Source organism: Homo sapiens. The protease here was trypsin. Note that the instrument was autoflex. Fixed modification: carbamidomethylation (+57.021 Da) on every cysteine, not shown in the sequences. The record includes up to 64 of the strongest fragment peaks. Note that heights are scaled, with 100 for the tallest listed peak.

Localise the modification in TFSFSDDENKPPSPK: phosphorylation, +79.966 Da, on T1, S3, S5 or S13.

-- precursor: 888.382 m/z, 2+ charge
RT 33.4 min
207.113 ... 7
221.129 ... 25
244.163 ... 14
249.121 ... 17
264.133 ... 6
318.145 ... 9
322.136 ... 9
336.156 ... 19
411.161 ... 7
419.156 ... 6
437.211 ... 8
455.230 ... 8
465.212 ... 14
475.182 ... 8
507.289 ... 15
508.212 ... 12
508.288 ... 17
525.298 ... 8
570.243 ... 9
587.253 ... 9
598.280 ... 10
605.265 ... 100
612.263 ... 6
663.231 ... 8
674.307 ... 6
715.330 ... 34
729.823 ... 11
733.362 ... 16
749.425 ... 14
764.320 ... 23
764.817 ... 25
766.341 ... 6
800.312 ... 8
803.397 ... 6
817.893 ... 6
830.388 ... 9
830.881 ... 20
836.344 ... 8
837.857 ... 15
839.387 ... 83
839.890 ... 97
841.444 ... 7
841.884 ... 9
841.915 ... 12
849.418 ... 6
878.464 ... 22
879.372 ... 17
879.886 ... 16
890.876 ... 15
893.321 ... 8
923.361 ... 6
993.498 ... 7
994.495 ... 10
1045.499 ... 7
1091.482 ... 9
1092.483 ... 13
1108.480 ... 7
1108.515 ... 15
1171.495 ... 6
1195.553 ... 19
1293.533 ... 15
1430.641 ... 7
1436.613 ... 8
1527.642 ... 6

Result: site S13, TFSFSDDENKPPS[Phospho]PK. The assignment to S13 agrees with y(4) at 508.212, y(5) at 605.265 and y(6) at 733.362, while the assignment to S5 does not. The observation of b(3) at 336.156, y(5) at 605.265 and y(6) at 733.362 is consistent with S13 and inconsistent with S3. The ions b(3) at 336.156, y(5) at 605.265 and y(13)^2 at 764.320 fit S13 and not T1.

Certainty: 99%
Peak assignments:
221.129 a(2)
244.163 y(2)
249.121 b(2)
318.145 b(3)-18
322.136 internal-SFS
336.156 b(3)
411.161 y(3)
465.212 b(4)-18
507.289 y(5)-98
508.212 y(4)
587.253 y(5)-18
598.280 y(11)-98^2
605.265 y(5)
674.307 b(12)-18^2
715.330 y(13)-98^2
733.362 y(6)
749.425 y(7)-98
764.320 y(13)^2
764.817 y(13)^2 iso1
766.341 b(14)-98^2
800.312 b(7)
830.388 y(7)-17
837.857 y(14)^2
839.387 p-98^2
839.890 p-98^2 iso1
878.464 y(8)-98
879.372 p-18^2
993.498 y(9)-98
1091.482 y(9)
1108.515 y(10)-98
1171.495 b(10)
1195.553 y(11)-98
1293.533 y(11)
1527.642 y(13)